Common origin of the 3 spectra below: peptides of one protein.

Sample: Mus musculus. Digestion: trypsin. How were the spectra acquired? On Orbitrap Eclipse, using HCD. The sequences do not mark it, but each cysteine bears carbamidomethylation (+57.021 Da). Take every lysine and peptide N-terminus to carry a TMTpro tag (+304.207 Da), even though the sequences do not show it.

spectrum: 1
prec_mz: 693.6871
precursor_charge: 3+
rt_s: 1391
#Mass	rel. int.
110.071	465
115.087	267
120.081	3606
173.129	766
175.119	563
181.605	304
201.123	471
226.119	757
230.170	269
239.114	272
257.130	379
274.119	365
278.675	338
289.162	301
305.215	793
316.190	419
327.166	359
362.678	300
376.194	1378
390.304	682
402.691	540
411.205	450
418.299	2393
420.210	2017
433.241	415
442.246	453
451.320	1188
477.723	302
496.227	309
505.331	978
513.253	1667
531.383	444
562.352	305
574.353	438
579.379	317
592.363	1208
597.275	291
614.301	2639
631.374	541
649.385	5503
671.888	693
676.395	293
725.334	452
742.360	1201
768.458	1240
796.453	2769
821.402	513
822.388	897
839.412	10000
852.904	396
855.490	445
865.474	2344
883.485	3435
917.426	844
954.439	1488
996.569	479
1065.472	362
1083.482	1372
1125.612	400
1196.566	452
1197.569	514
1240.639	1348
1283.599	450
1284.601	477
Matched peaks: 175.119 y1 +R, 289.162 y2 +N, 376.194 y3 +S, 513.253 y4 +H, 257.130 y4++, 614.301 y5 +T, 742.360 y6 +Q, 839.412 y7 +P, 420.210 y7++, 954.439 y8 +D, 477.723 y8++, 1083.482 y9 +E, 1196.566 y10 +L, 1283.599 y11 +S, 418.299 b1 +L, 505.331 b2 +S, 592.363 b3 +S, 649.385 b4 +G, 796.453 b5 +F, 883.485 b6 +S, 996.569 b7 +L, 1125.612 b8 +E, 1240.639 b9 +D, 496.227 y4-NH3, 597.275 y5-NH3, 725.334 y6-NH3, 362.678 y6-H2O++, 821.402 y7-H2O, 822.388 y7-NH3, 411.205 y7-H2O++, 1065.472 y9-H2O, 574.353 b3-H2O, 631.374 b4-H2O, 865.474 b6-H2O, 390.304 a1, 768.458 a5, 855.490 a6, 173.129 internal SL-CO, 201.123 internal SL, 226.119 internal PQ, 239.114 internal TH, 327.166 internal PQT, 110.071 imm H, 120.081 imm F, 305.215 whole tag, 1197.569 y10 13C, 1284.601 y11 13C
Hits: {"LSSGFSLEDPQTHSNR": "99%"}

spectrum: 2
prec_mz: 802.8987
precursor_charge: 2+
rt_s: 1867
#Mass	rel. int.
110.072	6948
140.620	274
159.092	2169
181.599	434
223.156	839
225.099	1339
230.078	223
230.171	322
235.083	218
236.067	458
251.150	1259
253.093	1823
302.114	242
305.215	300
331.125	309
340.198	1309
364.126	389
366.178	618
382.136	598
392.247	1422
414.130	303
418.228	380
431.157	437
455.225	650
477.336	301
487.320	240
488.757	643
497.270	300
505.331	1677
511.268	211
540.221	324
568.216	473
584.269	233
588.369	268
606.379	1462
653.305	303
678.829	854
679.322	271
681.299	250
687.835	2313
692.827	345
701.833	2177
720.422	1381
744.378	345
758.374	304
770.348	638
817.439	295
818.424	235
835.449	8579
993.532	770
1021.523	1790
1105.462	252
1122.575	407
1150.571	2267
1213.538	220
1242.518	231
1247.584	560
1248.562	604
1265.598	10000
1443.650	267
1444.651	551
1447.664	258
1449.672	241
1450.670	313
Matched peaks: 340.198 y3 +HLA, 455.225 y4 +D, 584.269 y5 +E, 770.348 y6 +W, 392.247 b1 +S, 505.331 b2 +L, 606.379 b3 +T, 720.422 b4 +N, 835.449 b5 +D, 1021.523 b6 +W, 1150.571 b7 +E, 1265.598 b8 +D, 701.833 b9++ +H, 758.374 b10++ +L, 487.320 b2-H2O, 588.369 b3-H2O, 817.439 b5-H2O, 818.424 b5-NH3, 1247.584 b8-H2O, 1248.562 b8-NH3, 692.827 b9-H2O++, 477.336 a2, 993.532 a6, 1122.575 a7, 223.156 internal HL-CO, 225.099 internal DH-CO, 230.078 internal ND, 251.150 internal HL, 253.093 internal DH, 302.114 internal DW, 331.125 internal TND, 364.126 internal EDH-H2O, 366.178 internal DHL, 382.136 internal EDH, 431.157 internal DWE, 568.216 internal WEDH, 110.072 imm H, 159.092 imm W, 305.215 whole tag
Hits: {"SLTNDWEDHLA": "99%"}

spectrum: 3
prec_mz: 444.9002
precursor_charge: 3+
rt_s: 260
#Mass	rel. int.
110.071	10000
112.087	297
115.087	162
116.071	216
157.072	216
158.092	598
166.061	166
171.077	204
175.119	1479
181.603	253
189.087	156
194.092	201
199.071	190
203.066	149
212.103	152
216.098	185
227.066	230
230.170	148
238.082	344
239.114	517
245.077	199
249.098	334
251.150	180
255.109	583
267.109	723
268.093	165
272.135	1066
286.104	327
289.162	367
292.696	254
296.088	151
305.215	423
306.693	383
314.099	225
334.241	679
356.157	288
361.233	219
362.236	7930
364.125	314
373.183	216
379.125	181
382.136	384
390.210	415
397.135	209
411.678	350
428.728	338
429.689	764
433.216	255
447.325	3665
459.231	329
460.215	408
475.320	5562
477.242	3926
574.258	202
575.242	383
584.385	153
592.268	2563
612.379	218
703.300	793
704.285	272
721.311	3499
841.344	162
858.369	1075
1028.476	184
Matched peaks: 175.119 y1 +R, 289.162 y2 +N, 390.210 y3 +T, 477.242 y4 +S, 592.268 y5 +D, 721.311 y6 +E, 858.369 y7 +H, 429.689 y7++, 362.236 b1 +G, 475.320 b2 +I, 612.379 b3 +H, 306.693 b3++, 428.728 b5++ +ED, 158.092 y1-NH3, 272.135 y2-NH3, 373.183 y3-NH3, 459.231 y4-H2O, 460.215 y4-NH3, 574.258 y5-H2O, 575.242 y5-NH3, 703.300 y6-H2O, 704.285 y6-NH3, 841.344 y7-NH3, 334.241 a1, 447.325 a2, 584.385 a3, 171.077 internal ST-H2O, 189.087 internal ST, 203.066 internal DS, 216.098 internal TN, 227.066 internal ED-H2O, 239.114 internal HE-CO, 245.077 internal ED, 249.098 internal HE-H2O, 251.150 internal IH, 267.109 internal HE, 364.125 internal HED-H2O, 382.136 internal HED, 110.071 imm H, 112.087 imm R-NH3, 305.215 whole tag
Hits: {"GIHEDSTNR": "99%"}

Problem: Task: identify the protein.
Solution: Heat shock protein HSP 90-beta (Hsp90ab1, P11499).

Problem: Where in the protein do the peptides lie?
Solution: SLTNDWEDHLA (307-317), GIHEDSTNR (440-448), LSSGFSLEDPQTHSNR (664-679).

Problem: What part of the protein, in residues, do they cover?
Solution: 36 of its 724 residues (5%).